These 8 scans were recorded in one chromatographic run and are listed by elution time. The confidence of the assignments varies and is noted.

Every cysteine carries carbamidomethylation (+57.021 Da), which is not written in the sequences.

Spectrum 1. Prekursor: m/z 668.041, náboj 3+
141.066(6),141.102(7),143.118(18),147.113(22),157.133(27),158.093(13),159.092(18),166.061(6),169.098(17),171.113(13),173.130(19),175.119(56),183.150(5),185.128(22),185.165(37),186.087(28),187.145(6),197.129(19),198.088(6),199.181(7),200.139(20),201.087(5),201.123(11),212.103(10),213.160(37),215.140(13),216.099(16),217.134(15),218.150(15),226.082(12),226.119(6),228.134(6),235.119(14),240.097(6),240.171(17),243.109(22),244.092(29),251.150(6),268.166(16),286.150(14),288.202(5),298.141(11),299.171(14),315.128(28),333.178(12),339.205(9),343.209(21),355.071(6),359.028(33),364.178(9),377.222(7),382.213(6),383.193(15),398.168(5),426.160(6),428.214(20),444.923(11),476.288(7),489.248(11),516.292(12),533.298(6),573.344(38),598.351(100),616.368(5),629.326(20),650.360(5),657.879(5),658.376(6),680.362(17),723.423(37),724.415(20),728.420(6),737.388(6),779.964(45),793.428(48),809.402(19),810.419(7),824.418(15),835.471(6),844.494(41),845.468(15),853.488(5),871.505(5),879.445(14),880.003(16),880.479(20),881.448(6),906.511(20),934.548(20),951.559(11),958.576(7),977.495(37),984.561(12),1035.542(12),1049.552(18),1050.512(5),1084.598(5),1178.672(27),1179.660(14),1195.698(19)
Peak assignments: 175.119 [y1 +R] | 343.209 [y3 +PA] | 476.288 [y8^2] | 1195.698 [y10 +PF] | 598.351 [y10^2] | 723.423 [y12^2 +IH] | 779.964 [y13^2 +L] | 844.494 [y14^2 +E] | 880.003 [y15^2 +A] | 243.109 [b3 +GAN] | 158.093 [y1-17] | 724.415 [y6-17] | 934.548 [y8-17] | 1178.672 [y10-17] | 657.879 [y11-18^2] | 226.082 [b3-17] | 426.160 [b5-17] | 298.141 [int. EPA] | 315.128 [int. NAE] | 428.214 [int. NAEL] | 658.376 [y11-18^2 iso1]
Leading candidate: GANAELIHPFPLLREPAR as its M+1 isotope - 0.85

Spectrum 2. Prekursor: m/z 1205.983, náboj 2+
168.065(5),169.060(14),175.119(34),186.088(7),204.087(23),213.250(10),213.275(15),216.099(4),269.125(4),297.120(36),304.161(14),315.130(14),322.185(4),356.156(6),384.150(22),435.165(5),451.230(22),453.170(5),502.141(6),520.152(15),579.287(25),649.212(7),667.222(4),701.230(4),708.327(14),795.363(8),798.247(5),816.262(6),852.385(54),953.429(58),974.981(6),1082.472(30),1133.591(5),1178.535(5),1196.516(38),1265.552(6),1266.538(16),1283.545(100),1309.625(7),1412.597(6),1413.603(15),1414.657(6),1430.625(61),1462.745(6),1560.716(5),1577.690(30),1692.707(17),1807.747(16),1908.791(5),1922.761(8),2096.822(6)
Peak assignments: none made
Leading candidate: no confident match

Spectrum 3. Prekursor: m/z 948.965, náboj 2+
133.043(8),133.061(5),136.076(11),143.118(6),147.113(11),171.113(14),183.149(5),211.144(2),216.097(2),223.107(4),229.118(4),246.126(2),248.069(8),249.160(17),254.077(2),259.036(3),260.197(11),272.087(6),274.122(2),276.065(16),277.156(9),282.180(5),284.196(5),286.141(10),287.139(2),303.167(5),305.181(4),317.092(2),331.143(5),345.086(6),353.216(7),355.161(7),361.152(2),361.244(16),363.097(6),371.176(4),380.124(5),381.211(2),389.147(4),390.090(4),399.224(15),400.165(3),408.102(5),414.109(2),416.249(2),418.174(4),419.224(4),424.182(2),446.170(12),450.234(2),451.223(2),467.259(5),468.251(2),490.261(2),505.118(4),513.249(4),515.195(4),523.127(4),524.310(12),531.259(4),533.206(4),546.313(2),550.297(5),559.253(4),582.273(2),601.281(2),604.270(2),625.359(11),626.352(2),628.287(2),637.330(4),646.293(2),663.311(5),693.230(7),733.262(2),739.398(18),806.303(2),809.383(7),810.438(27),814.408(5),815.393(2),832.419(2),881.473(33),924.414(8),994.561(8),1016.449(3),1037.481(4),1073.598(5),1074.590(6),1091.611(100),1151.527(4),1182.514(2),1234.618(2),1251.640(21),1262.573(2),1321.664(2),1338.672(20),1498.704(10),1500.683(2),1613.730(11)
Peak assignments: 147.113 [y1 +K] | 260.197 [y2 +L] | 361.244 [y3 +T] | 524.310 [y4 +Y] | 625.359 [y5 +T] | 739.398 [y6 +N] | 810.438 [y7 +A] | 881.473 [y8 +A] | 994.561 [y9 +I] | 1091.611 [y10 +P] | 546.313 [y10^2] | 1251.640 [y11 +C] | 1338.672 [y12 +S] | 1498.704 [y13 +C] | 1613.730 [y14 +D] | 171.113 [b2 +IG] | 284.196 [b3 +I] | 399.224 [b4 +D] | 559.253 [b5 +C] | 1016.449 [b9] | 1073.598 [y10-18] | 1074.590 [y10-17] | 1234.618 [y11-17] | 381.211 [b4-18] | 143.118 [a2] | 531.259 [a5] | 183.149 [int. PI-28] | 211.144 [int. PI] | 216.097 [int. NT] | 229.118 [int. ID] | 248.069 [int. CS] | 276.065 [int. DC] | 282.180 [int. PIA] | 286.141 [int. GID] | 345.086 [int. DCS-18] | 353.216 [int. PIAA] | 363.097 [int. DCS] | 371.176 [int. CPI] | 389.147 [int. IDC] | 390.090 [int. CSC-18] | 408.102 [int. CSC] | 446.170 [int. GIDC] | 467.259 [int. PIAAN] | 523.127 [int. DCSC] | 133.043 [C(cam) immonium] | 136.076 [Y immonium]
Leading candidate: IGIDCSCPIAANTYTLK - 0.75

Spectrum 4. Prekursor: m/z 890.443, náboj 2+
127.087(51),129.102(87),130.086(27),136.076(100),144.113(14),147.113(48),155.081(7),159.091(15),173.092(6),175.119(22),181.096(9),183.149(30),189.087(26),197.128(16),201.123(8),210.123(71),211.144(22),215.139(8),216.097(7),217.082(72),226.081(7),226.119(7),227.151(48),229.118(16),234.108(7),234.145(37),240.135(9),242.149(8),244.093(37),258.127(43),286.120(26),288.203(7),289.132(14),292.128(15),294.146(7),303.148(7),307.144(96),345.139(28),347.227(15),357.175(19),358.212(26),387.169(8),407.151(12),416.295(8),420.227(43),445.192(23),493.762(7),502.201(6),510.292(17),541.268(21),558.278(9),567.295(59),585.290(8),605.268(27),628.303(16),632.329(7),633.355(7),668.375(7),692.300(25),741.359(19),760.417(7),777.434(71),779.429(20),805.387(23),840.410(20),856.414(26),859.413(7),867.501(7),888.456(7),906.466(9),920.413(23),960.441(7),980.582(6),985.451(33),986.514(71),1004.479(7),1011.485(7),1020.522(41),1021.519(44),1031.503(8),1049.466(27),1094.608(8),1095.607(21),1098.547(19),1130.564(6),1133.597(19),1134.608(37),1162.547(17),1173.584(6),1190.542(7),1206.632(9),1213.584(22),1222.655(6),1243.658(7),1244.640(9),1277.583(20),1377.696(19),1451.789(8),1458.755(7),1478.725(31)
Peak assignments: 147.113 [y1 +K] | 307.144 [y2 +C] | 420.227 [y3 +L] | 567.295 [y4 +F] | 777.434 [y6 +PI] | 906.466 [y7 +E] | 1020.522 [y8 +N] | 1133.597 [y9 +I] | 303.148 [b2 +K[Carbamyl]M] | 1213.584 [b10] | 129.102 [y1-18] | 130.086 [y1-17] | 289.132 [y2-18] | 888.456 [y7-18] | 1243.658 [y10-18] | 1244.640 [y10-17] | 286.120 [b2-17] | 387.169 [b3-17] | 502.201 [b4-17] | 985.451 [b8-18] | 144.113 [a1] | 345.139 [int. TDQ] | 357.175 [int. DQI] | 358.212 [int. PIF] | 1021.519 [y8 iso1]
Leading candidate: K[Carbamyl]MTDQINEPIFLCK - 0.85

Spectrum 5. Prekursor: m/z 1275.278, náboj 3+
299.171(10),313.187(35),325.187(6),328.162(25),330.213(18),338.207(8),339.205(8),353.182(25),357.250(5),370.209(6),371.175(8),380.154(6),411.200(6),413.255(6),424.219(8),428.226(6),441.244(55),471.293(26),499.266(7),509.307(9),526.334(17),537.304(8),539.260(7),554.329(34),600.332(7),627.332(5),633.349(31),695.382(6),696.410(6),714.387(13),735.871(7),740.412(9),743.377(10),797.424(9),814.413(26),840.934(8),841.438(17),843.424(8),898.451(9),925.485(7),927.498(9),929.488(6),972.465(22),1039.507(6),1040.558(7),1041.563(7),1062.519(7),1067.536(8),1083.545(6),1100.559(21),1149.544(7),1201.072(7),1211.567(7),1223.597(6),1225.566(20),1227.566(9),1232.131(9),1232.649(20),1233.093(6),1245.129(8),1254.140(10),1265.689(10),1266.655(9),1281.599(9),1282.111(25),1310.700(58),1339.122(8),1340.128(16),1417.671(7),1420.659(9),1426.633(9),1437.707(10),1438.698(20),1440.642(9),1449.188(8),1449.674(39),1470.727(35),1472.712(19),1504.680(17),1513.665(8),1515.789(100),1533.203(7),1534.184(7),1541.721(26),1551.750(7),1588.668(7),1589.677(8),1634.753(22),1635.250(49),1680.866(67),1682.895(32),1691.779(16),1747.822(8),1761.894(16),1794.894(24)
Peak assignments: 357.250 [y3 +LPK] | 471.293 [y5 +GG] | 600.332 [y6 +E] | 714.387 [y7 +N] | 843.424 [y8 +E] | 972.465 [y9 +E] | 1100.559 [y10 +K] | 1310.700 [y12 +PL] | 1470.727 [y13 +C] | 735.871 [y13^2] | 1680.866 [y15 +PI] | 840.934 [y15^2] | 1794.894 [y16 +N] | 1149.544 [y20^2] | 1281.599 [y22^2 +YT] | 1339.122 [y23^2 +D] | 1420.659 [y24^2 +Y] | 1449.188 [y25^2 +G] | 1541.721 [y27^2 +GQ] | 1634.753 [y28^2 +W] | 313.187 [b3 +LAQ] | 441.244 [b4 +Q] | 554.329 [b5 +L] | 740.412 [b6 +W] | 797.424 [b7 +G] | 925.485 [b8 +Q] | 1083.545 [y10-17] | 1440.642 [y25-17^2] | 1504.680 [y26-17^2] | 1533.203 [y27-17^2] | 424.219 [b4-17] | 537.304 [b5-17] | 526.334 [a5] | 325.187 [int. INP] | 328.162 [int. AQQ] | 370.209 [int. QQL] | 371.175 [int. PIC] | 499.266 [int. CPLK] | 841.438 [y15^2 iso1] | 1282.111 [y22^2 iso1] | 1635.250 [y28^2 iso1]
Leading candidate: LAQQLWGQGYDYTTCEINPICPLKEENEGGLPK as its M+2 isotope - 0.95

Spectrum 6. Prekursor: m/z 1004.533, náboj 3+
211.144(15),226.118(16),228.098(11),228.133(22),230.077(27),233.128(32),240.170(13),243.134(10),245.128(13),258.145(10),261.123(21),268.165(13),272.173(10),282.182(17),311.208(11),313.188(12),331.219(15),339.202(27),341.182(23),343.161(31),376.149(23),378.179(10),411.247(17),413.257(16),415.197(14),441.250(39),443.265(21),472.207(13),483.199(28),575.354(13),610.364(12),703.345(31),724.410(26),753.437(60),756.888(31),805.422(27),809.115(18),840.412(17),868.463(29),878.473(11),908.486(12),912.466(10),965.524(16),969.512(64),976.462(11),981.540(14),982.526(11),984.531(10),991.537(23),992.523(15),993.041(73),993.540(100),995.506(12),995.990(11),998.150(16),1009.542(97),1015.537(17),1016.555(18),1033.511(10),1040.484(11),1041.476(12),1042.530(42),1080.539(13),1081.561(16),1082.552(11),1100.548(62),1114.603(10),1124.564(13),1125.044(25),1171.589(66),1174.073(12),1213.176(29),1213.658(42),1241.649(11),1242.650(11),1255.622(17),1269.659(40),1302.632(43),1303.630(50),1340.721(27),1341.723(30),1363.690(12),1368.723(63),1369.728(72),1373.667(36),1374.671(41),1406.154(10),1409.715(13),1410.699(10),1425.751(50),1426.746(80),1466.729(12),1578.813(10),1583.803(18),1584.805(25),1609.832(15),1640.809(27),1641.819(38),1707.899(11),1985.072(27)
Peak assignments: 878.473 [y8] | 1080.539 [y10 +SD] | 1578.813 [y15] | 1985.072 [y19] | 993.041 [y19^2] | 1213.176 [y23^2] | 230.077 [b2 +ND] | 343.161 [b3 +L] | 472.207 [b4 +E] | 984.531 [y19-17^2] | 1302.632 [b12-17] | 993.540 [y19^2 iso1] | 1303.630 [b12-17 iso1]
Leading candidate: NDLENPPFVPPVILGQSLSDKTLCASAK as its M+1 isotope - 0.75

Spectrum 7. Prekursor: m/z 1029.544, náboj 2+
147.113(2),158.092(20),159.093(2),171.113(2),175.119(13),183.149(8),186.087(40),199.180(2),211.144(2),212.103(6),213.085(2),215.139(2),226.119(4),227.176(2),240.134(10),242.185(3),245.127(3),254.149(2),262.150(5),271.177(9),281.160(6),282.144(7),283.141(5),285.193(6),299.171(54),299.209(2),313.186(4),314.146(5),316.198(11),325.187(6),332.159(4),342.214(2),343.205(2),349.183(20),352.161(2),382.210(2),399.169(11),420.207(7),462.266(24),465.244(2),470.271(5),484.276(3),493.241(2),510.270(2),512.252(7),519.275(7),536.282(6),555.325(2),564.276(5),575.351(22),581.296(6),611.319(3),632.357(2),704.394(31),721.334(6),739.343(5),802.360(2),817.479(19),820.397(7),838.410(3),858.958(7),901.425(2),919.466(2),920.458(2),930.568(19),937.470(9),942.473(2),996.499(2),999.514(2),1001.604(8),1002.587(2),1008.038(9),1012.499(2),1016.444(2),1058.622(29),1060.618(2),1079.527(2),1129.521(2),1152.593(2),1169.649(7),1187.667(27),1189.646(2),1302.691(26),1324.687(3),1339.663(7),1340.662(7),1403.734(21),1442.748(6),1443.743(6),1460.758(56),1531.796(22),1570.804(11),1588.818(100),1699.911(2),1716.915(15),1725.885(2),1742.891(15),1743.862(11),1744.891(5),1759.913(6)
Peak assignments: 175.119 [y1 +R] | 262.150 [y2 +S] | 349.183 [y3 +S] | 462.266 [y4 +L] | 575.351 [y5 +I] | 704.394 [y6 +E] | 817.479 [y7 +I] | 930.568 [y8 +L] | 1001.604 [y9 +A] | 1058.622 [y10 +G] | 1187.667 [y11 +E] | 1302.691 [y12 +D] | 1403.734 [y13 +T] | 1460.758 [y14 +G] | 1531.796 [y15 +A] | 1588.818 [y16 +G] | 1759.913 [y17 +K[Carbamyl]] | 186.087 [b2 +NA] | 299.171 [b3 +I] | 470.271 [b4 +K[Carbamyl]] | 245.127 [y2-17] | 332.159 [y3-17] | 1169.649 [y11-18] | 1442.748 [y14-18] | 1443.743 [y14-17] | 1570.804 [y16-18] | 1742.891 [y17-17] | 281.160 [b3-18] | 282.144 [b3-17] | 510.270 [b5-17] | 158.092 [a2] | 271.177 [a3] | 199.180 [int. LI-28] | 227.176 [int. LI] | 285.193 [int. IK[Carbamyl]] | 342.214 [int. IK[Carbamyl]G]
Leading candidate: NAIK[Carbamyl]GAGTDEGALIEILSSR - 0.90

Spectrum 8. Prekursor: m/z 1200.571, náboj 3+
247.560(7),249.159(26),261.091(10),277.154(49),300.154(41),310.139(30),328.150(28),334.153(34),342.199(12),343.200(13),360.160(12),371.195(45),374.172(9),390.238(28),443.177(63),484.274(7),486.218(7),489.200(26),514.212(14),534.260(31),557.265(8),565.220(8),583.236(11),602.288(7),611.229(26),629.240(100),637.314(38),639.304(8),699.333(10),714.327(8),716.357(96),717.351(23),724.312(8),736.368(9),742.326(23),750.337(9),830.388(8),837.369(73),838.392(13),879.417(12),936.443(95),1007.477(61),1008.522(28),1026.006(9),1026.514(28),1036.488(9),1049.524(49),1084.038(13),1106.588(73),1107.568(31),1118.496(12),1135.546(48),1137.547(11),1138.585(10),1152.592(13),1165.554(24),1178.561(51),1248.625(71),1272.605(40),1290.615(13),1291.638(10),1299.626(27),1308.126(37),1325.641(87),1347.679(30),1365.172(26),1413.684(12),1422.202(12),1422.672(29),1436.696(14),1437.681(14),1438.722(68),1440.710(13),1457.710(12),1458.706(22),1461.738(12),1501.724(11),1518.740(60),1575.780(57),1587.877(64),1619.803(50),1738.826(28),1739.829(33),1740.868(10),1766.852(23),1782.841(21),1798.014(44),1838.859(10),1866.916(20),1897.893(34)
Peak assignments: 716.357 [y6] | 879.417 [y7 +Y] | 936.443 [y8 +G] | 1049.524 [y9 +L] | 1178.561 [y10 +E] | 1325.641 [y11 +F] | 1438.722 [y12 +L] | 1575.780 [y13 +H] | 1738.826 [y14 +Y] | 1866.916 [y15 +Q] | 1026.006 [y17^2 +AL] | 1272.605 [y21^2] | 1308.126 [y22^2 +A] | 1422.202 [y24^2 +DI] | 1457.710 [y25^2 +A] | 1137.547 [b20^2] | 602.288 [y5-17] | 699.333 [y6-17] | 1299.626 [y22-17^2] | 1413.684 [y24-17^2] | 300.154 [int. ADI] | 310.139 [int. PTE-18] | 328.150 [int. PTE] | 371.195 [int. ADIA] | 443.177 [int. PTED] | 514.212 [int. PTEDA] | 629.240 [int. PTEDAD] | 1026.514 [y17^2 iso1] | 1739.829 [y14 iso1]
Leading candidate: EIPTEDADIASQYDALQYHLFELGYPETVDR as its M+1 isotope - 0.99

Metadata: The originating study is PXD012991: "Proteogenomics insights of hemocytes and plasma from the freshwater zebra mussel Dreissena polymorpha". Derived from Dreissena polymorpha. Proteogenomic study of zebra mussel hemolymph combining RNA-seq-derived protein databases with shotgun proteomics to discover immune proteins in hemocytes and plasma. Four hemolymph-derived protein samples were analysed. Digestion protease: trypsin. Analysis was carried out on Q Exactive.